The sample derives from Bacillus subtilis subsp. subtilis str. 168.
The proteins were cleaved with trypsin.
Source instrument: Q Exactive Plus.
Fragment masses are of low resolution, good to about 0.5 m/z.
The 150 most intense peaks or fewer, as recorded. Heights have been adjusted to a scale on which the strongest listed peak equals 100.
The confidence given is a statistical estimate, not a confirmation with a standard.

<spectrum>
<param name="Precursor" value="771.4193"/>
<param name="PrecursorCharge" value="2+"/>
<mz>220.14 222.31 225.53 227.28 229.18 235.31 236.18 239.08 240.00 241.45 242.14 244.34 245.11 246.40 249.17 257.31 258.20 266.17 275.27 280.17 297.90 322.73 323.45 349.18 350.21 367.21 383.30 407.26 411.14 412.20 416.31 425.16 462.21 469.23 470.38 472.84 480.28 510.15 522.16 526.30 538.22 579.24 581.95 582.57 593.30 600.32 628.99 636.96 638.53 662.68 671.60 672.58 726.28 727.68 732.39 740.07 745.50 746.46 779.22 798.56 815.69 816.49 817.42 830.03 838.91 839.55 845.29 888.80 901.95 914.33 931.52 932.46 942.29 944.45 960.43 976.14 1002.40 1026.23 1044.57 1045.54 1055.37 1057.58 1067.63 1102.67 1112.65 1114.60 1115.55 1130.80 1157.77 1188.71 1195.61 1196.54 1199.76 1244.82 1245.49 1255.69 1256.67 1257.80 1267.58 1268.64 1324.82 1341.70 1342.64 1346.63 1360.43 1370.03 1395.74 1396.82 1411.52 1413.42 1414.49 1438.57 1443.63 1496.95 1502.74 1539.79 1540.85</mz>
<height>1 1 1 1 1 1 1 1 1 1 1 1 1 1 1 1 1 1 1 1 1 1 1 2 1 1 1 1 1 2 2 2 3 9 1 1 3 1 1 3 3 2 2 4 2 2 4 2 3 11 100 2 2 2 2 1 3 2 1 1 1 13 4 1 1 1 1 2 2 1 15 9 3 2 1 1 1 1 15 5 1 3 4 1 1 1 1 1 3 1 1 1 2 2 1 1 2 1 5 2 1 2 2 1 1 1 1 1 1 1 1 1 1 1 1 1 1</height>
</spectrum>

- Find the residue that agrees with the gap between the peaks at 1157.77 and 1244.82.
  Observed 87.05, residue mass 87.03, matched to serine (S).

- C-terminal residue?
  Lysine (K).

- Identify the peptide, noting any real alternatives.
  SLPSILDAYIGHQK
Assignment confidence: firm, 99%

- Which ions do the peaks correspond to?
  y3 (412.20), y4 (469.23), y5 (582.57), y6 (745.50), y7 (816.49), y8 (931.52), y9 (1044.57), y10 (1157.77), y11 (1244.82), y12 (1341.70), y12^2 (671.60), b12 (1267.58), y12-18^2 (662.68), b5-18 (480.28), y4+i (470.38), y7+i (817.42), y8+i (932.46), y9+i (1045.54), b12+i (1268.64), y12+i (1342.64)